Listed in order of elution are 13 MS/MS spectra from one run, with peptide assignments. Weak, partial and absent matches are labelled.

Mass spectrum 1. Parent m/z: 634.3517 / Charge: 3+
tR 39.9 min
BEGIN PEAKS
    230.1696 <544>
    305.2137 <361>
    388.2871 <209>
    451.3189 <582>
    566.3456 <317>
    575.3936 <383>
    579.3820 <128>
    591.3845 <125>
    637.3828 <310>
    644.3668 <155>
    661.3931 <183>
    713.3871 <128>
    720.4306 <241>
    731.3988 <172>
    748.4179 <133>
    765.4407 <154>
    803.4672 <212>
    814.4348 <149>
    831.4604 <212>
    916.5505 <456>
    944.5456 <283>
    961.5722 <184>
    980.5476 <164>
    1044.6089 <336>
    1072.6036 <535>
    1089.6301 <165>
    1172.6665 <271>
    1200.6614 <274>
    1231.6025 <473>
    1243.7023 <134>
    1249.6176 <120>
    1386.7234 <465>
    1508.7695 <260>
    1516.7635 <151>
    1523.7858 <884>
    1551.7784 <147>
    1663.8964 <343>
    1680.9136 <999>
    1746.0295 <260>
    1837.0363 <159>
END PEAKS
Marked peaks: 305.2137 is cleaved tag | 451.3189 is y1 | 566.3456 is y2 | 637.3828 is y3 | 644.3668 is b3-NH3 | 661.3931 is b3 | 731.3988 is b4-NH3 | 765.4407 is y4 | 831.4604 is b5-CH4SO | 944.5456 is b6-CH4SO | 1072.6036 is b7-CH4SO | 1200.6614 is b8-CH4SO | 1386.7234 is b10-CH4SO
Leading candidate: [+304.2071]-RAESM[+15.9949]LQQADK[+304.2071] (very strong, 99%)
Modifications: a TMTpro tag on the N-terminus, oxidation on M5 and a TMTpro tag on K11

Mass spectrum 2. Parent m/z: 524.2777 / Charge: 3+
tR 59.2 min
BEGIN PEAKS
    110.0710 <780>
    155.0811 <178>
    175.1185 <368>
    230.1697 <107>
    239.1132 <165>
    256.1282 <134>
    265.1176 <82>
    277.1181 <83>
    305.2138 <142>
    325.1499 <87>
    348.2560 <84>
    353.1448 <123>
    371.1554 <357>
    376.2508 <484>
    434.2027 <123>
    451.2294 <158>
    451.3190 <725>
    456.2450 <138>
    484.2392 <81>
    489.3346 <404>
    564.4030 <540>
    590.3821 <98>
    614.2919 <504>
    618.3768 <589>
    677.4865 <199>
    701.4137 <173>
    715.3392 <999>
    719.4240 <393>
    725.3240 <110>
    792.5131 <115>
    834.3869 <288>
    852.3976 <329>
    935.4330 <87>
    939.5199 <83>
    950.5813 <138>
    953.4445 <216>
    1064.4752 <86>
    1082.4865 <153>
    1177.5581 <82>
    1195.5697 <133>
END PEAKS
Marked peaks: 175.1185 is y1 | 305.2138 is cleaved tag | 348.2560 is a1 | 376.2508 is b1 | 434.2027 is y3-NH3 | 451.2294 is y3 | 489.3346 is b2 | 590.3821 is a3 | 618.3768 is b3 | 701.4137 is b4-CH4SO | 935.4330 is y7-H2O | 953.4445 is y7 | 1064.4752 is y8-H2O | 1082.4865 is y8 | 1177.5581 is y9-H2O | 1195.5697 is y9
Leading candidate: [+304.2071]-ALEM[+15.9949]LQNEFR (very strong, 98%)
Modifications: a TMTpro tag on the N-terminus and oxidation on M4

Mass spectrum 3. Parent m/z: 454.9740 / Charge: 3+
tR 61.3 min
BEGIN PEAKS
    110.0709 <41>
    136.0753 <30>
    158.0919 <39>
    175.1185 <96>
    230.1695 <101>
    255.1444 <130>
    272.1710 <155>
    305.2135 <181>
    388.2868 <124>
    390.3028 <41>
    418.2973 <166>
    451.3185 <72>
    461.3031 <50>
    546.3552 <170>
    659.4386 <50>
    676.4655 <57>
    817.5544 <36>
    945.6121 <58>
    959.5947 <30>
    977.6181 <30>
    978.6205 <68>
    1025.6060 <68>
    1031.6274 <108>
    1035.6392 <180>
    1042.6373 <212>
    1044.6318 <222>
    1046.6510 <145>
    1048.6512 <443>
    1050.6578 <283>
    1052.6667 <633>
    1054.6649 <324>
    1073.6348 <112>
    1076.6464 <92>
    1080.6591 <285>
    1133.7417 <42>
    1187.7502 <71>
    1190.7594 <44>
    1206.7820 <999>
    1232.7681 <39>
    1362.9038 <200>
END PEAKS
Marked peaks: 158.0919 is y1-NH3 | 175.1185 is y1 | 305.2135 is cleaved tag | 390.3028 is a1 | 418.2973 is b1 | 546.3552 is b3 | 659.4386 is b4 | 817.5544 is y4 | 945.6121 is y6 | 1362.9038 is prec
Leading candidate: [+304.2071]-LGAIPK[+304.2071]R (weak, 40%); [+304.2071]-LGAK[+304.2071]PLR (weak, 40%); [+304.2071]-LGAIK[+304.2071]PR (very weak, 10%)

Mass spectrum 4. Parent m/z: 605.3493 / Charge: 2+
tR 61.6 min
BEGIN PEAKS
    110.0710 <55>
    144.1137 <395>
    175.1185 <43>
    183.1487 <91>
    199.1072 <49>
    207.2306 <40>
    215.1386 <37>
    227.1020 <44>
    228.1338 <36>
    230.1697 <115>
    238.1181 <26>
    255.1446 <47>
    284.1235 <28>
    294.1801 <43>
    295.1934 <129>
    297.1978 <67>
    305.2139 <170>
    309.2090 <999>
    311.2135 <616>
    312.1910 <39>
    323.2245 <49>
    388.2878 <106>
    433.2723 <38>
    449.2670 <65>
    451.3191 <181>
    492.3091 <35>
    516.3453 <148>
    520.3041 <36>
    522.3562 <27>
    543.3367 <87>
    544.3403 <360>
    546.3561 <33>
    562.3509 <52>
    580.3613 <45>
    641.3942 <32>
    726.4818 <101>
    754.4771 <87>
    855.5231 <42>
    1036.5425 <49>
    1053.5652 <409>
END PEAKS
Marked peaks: 175.1185 is y1 | 255.1446 is y2-NH3 | 305.2139 is cleaved tag | 433.2723 is b1 | 546.3561 is b2
Leading candidate: [+304.2071]-QIFSASPR (moderate, 75%); [+304.2071]-GALTQYPR (very weak, 10%)

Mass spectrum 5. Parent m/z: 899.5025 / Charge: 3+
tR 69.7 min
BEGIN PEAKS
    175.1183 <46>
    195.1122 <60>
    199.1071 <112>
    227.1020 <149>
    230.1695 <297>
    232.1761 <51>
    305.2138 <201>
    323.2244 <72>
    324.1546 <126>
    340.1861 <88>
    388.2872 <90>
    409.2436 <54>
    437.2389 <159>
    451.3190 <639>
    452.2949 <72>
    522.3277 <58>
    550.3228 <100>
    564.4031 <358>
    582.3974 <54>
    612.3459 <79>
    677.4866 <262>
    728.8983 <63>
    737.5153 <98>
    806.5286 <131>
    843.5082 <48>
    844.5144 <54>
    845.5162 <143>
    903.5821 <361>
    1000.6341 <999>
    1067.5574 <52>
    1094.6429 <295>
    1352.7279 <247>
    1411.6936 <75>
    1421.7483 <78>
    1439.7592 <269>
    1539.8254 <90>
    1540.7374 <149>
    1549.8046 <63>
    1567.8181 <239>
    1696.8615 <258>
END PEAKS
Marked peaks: 195.1122 is int(PP) | 199.1071 is int(EP-CO) | 227.1020 is int(EP) | 305.2138 is cleaved tag | 324.1546 is int(EPP) | 340.1861 is int(PEL) | 437.2389 is int(PPEL) | 451.3190 is y1 | 452.2949 is y5^2+ | 550.3228 is int(PPELL) | 564.4031 is y2 | 612.3459 is b5^2+ | 677.4866 is y3 | 728.8983 is y10-NH3^2+ | 737.5153 is b1 | 806.5286 is y4 | 903.5821 is y5 | 1000.6341 is y6 | 1094.6429 is b4 | 1352.7279 is b6 | 1421.7483 is b7-H2O | 1439.7592 is b7 | 1539.8254 is a8 | 1549.8046 is b8-H2O | 1567.8181 is b8 | 1696.8615 is b9
Leading candidate: [+304.2071]-K[+304.2071]NQDEESQEPPELLK[+304.2071] (very strong, 99%)
Modifications: a TMTpro tag on the N-terminus, a TMTpro tag on K1 and a TMTpro tag on K15

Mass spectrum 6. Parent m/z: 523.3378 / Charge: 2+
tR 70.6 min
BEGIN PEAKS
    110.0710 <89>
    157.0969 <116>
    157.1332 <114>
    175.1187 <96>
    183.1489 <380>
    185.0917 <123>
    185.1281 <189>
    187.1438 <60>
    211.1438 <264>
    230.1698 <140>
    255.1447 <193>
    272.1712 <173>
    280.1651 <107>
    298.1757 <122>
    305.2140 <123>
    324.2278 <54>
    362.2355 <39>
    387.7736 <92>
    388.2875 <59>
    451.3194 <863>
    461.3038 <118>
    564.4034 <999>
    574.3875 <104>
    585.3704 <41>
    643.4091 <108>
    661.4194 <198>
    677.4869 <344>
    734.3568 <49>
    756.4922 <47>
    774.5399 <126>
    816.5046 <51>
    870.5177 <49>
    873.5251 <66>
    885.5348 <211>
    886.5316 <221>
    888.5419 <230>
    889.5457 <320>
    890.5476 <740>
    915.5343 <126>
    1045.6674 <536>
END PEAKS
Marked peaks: 175.1187 is y1 | 255.1447 is y2-NH3 | 272.1712 is y2 | 305.2140 is cleaved tag | 362.2355 is b1 | 461.3038 is b2 | 574.3875 is b3 | 585.3704 is y5 | 756.4922 is b5-H2O | 1045.6674 is prec
Leading candidate: [+304.2071]-GVIISPR (moderate, 80%); [+304.2071]-GVISIPR (very weak, 10%)

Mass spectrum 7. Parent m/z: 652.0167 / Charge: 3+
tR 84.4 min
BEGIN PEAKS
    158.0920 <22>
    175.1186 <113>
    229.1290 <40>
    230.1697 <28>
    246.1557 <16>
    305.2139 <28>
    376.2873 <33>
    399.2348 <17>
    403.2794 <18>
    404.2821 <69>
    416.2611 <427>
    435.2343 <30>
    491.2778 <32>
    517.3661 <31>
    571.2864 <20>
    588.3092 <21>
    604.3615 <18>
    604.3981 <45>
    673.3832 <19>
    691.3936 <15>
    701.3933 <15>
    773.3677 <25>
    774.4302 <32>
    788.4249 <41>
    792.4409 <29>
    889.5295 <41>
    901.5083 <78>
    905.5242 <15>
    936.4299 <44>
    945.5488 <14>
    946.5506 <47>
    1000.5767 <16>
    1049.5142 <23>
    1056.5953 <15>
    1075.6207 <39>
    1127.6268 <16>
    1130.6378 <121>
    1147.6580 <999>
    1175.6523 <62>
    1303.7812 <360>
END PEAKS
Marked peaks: 158.0920 is y1-NH3 | 175.1186 is y1 | 305.2139 is cleaved tag | 435.2343 is y3 | 491.2778 is b2 | 604.3615 is b3 | 673.3832 is b4-H2O | 691.3936 is b4 | 773.3677 is y6 | 774.4302 is b5-H2O | 792.4409 is b5 | 905.5242 is b6 | 936.4299 is y7 | 1049.5142 is y8
Leading candidate: [+304.2071]-GELSTLLYNSHPYR (strong, 90%)
Modifications: a TMTpro tag on the N-terminus
Probably co-isolated: [+304.2071]-VLSIGDGIAR, 2+, precursor 652.90. Ions: 246.1557 is y2 | 416.2611 is y4 | 517.3661 is b2 | 588.3092 is y6 | 604.3981 is b3 | 701.3933 is y7 | 788.4249 is y8 | 889.5295 is b6 | 901.5083 is y9 | 946.5506 is b7

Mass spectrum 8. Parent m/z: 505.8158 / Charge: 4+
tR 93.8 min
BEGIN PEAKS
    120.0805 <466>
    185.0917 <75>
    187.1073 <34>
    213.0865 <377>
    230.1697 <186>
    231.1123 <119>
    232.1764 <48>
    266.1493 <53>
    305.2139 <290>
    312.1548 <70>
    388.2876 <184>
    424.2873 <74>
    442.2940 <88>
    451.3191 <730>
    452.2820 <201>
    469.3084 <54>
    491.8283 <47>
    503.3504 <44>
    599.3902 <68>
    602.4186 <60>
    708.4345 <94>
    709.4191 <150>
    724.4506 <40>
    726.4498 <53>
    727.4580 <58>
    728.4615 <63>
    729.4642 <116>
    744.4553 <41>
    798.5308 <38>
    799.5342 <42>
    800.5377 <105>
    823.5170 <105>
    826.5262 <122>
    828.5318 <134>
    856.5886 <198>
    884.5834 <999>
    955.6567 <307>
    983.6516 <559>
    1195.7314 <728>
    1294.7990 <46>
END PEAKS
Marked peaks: 120.0805 is immonium F | 185.0917 is int(PD-CO) | 213.0865 is int(PD) | 305.2139 is cleaved tag | 312.1548 is int(VPD) | 424.2873 is a1 | 451.3191 is y1 | 452.2820 is b1 | 708.4345 is y3-H2O | 709.4191 is y3-NH3 | 726.4498 is y3 | 744.4553 is int(K[+304.2071]VPD) | 856.5886 is a2 | 884.5834 is b2 | 955.6567 is a3 | 983.6516 is b3 | 1195.7314 is b5 | 1294.7990 is b6
Leading candidate: [+304.2071]-FK[+304.2071]VPDVQFK[+304.2071] (very strong, 99%)
Modifications: a TMTpro tag on the N-terminus, a TMTpro tag on K2 and a TMTpro tag on K9

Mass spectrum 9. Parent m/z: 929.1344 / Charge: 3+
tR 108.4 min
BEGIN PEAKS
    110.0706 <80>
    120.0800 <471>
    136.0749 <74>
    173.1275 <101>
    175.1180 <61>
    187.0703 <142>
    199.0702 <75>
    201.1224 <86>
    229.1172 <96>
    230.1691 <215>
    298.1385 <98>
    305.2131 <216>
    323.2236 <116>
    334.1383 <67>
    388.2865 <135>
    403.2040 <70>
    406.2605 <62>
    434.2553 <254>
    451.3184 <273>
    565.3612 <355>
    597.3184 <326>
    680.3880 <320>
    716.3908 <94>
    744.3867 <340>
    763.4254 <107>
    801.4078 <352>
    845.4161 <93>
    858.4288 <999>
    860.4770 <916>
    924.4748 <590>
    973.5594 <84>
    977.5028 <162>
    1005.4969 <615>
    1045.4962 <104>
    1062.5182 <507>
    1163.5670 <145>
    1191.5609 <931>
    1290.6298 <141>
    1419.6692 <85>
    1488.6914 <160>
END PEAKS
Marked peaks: 120.0800 is immonium F | 136.0749 is immonium Y | 173.1275 is int(SI-CO) | 187.0703 is int(GE) | 201.1224 is int(SI) | 229.1172 is int(EV) | 305.2131 is cleaved tag | 334.1383 is int(FGE) | 406.2605 is a1 | 434.2553 is b1 | 451.3184 is y1 | 565.3612 is y2 | 597.3184 is b2 | 680.3880 is y3 | 716.3908 is a3 | 744.3867 is b3 | 763.4254 is y4-CH4SO | 801.4078 is b4 | 858.4288 is b5 | 860.4770 is y5-CH4SO | 924.4748 is y5 | 973.5594 is y6-CH4SO | 977.5028 is a6 | 1005.4969 is b6 | 1062.5182 is b7 | 1163.5670 is a8 | 1191.5609 is b8 | 1290.6298 is b9 | 1419.6692 is b10 | 1488.6914 is b11-H2O
Leading candidate: [+304.2071]-EYFGGFGEVESIELPM[+15.9949]DNK[+304.2071] (very strong, 99%)
Modifications: a TMTpro tag on the N-terminus, oxidation on M16 and a TMTpro tag on K19

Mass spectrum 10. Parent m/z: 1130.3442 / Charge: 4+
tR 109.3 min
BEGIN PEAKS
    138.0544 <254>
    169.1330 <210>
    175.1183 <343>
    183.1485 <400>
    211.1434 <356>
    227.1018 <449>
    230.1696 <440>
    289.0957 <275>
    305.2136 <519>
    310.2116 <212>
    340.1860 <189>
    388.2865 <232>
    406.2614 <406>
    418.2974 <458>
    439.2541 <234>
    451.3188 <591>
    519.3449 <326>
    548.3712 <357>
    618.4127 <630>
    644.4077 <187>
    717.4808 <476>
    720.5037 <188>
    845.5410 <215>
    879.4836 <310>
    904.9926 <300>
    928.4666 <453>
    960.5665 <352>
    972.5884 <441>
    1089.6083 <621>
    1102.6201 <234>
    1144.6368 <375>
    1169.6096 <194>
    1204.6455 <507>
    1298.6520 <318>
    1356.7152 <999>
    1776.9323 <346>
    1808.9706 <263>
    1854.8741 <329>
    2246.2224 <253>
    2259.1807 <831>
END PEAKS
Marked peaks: 305.2136 is cleaved tag | 406.2614 is b1 | 451.3188 is y1 | 519.3449 is b2 | 618.4127 is b3 | 717.4808 is b4 | 845.5410 is b5 | 879.4836 is y6 | 960.5665 is b6 | 1089.6083 is b7 | 1204.6455 is y9
Leading candidate: [+304.2071]-TLVVQDEPVGGDTPVPFTPYASATGQTPLAPEVGGAENK[+304.2071] (strong, 90%)
Modifications: a TMTpro tag on the N-terminus and a TMTpro tag on K39

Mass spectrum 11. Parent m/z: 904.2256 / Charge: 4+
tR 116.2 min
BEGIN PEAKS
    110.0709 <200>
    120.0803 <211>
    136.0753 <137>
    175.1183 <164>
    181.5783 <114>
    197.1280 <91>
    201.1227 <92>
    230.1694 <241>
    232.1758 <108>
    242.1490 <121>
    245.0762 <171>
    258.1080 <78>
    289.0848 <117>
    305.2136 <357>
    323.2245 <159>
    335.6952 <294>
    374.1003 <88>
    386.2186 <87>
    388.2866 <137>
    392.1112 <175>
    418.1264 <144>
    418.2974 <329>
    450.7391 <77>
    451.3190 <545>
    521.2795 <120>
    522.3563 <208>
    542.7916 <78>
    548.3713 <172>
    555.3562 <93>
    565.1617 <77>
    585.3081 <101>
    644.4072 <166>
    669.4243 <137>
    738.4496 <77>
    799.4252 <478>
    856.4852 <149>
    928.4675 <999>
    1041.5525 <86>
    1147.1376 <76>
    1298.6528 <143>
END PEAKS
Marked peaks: 120.0803 is immonium F | 289.0848 is b2 | 305.2136 is cleaved tag | 418.1264 is b3 | 451.3190 is y1 | 522.3563 is y2 | 565.1617 is b4 | 669.4243 is y3
Leading candidate: [+42.0106]-MDEM[+15.9949]ATTQISK[+304.2071]DELDELK[+304.2071]EAFAK[+304.2071] (strong, 90%)
Modifications: acetylation on the N-terminus, oxidation on M4, a TMTpro tag on K11, a TMTpro tag on K18 and a TMTpro tag on K23

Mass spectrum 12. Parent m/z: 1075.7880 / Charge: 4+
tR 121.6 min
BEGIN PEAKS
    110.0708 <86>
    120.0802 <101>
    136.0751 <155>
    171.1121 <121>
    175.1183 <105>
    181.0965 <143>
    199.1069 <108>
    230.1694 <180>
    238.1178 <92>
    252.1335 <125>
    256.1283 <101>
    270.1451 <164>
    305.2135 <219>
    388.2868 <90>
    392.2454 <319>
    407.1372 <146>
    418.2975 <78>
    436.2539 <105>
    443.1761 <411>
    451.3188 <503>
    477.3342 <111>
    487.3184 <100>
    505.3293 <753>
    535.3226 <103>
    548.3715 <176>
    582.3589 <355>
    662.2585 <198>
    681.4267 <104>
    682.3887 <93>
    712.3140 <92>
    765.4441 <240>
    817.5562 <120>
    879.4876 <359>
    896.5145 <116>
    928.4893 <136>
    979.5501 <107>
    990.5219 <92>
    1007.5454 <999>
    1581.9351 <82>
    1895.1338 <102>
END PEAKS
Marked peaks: 120.0802 is immonium F | 136.0751 is immonium Y | 171.1121 is int(VA) | 181.0965 is int(PT-H2O) | 199.1069 is int(PT) | 238.1178 is int(PGT-H2O) | 252.1335 is int(PTA-H2O) | 256.1283 is int(PGT) | 270.1451 is int(PTA) | 305.2135 is cleaved tag | 392.2454 is b1 | 443.1761 is int(PTED) | 451.3188 is y1 | 477.3342 is a2 | 487.3184 is b2-H2O | 505.3293 is b2 | 582.3589 is y2 | 681.4267 is y3 | 765.4441 is b4 | 879.4876 is b5 | 928.4893 is y5 | 979.5501 is a6 | 990.5219 is b6-NH3 | 1007.5454 is b6
Leading candidate: [+304.2071]-SLPYNQPGTC[+57.0215]YTLVALPTEDPTAVAC[+57.0215]TFSC[+57.0215]VMK[+304.2071] (strong, 90%)
Modifications: a TMTpro tag on the N-terminus, carbamidomethylation on C10, carbamidomethylation on C26, carbamidomethylation on C30 and a TMTpro tag on K33

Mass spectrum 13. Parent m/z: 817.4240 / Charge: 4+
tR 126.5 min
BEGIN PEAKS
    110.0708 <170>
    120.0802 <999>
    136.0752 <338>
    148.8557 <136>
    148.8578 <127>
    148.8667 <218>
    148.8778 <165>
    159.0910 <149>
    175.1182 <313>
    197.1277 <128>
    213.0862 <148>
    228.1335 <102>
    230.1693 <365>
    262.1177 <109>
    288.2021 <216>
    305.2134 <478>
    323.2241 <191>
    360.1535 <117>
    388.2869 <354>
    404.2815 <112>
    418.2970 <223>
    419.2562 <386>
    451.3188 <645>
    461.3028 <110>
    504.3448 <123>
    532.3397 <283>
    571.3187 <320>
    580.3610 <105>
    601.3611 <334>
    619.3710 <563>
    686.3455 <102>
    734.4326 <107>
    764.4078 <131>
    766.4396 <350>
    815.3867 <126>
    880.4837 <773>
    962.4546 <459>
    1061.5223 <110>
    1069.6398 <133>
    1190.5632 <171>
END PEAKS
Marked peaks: 120.0802 is immonium F | 175.1182 is y1 | 228.1335 is int(NI) | 262.1177 is int(FN) | 288.2021 is y2 | 305.2134 is cleaved tag | 419.2562 is b1 | 504.3448 is a2 | 532.3397 is b2 | 571.3187 is y5-CH4SO | 601.3611 is b3-H2O | 619.3710 is b3 | 686.3455 is y6-CH4SO | 766.4396 is b4 | 815.3867 is y7-CH4SO | 880.4837 is b5 | 962.4546 is y8-CH4SO | 1061.5223 is y9-CH4SO | 1190.5632 is y10-CH4SO
Leading candidate: [+304.2071]-NLSFNITEDELK[+304.2071]EVFEDAM[+15.9949]EIR (strong, 90%)
Modifications: a TMTpro tag on the N-terminus, a TMTpro tag on K12 and oxidation on M19

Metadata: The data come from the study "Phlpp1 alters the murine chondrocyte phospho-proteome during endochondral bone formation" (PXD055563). Sampled organism(s): Mus musculus. Sample conditions: material: chondrocytes; extract: total protein (unenriched); fraction: 11. Digest: trypsin. The instrument was Orbitrap Fusion Lumos.